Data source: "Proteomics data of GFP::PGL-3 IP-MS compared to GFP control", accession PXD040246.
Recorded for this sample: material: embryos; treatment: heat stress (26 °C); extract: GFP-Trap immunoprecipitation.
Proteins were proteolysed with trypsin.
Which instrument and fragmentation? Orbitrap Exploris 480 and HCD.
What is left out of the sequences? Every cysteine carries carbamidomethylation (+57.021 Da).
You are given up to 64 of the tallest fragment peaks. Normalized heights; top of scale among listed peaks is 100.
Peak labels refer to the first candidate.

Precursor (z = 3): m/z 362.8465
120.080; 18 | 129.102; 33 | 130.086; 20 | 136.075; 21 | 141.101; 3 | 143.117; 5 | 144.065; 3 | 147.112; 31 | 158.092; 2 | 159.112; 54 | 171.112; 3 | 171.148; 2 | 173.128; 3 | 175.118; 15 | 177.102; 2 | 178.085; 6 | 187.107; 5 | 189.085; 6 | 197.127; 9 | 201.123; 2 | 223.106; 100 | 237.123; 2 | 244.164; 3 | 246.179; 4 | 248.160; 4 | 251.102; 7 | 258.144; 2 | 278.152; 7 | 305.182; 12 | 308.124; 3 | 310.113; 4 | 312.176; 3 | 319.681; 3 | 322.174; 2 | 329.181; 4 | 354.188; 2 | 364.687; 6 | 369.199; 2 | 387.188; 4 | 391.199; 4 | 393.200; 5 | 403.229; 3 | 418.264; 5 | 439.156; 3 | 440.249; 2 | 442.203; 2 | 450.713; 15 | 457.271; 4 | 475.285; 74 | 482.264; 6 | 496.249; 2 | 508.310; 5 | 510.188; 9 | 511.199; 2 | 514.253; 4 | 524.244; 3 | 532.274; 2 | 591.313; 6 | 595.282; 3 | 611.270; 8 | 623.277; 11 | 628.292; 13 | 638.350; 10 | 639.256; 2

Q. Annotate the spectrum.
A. {"y1-18": 129.102, "y1-17": 130.086, "y1": 147.112, "a2": 159.112, "b2": 187.107, "y2": 278.152, "internal-DGH": 310.113, "y6^2+": 364.687, "y7^2+": 393.200, "internal-DGHE": 439.156, "y8-17^2+": 442.203, "y8^2+": 450.713, "y5": 591.313}

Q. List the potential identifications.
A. {"SVDGHEALMK": "99%"}

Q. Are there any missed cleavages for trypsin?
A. None present.

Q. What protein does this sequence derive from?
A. COP9 signalosome complex subunit 5 (csn-5, P91001), residues 287 to 296.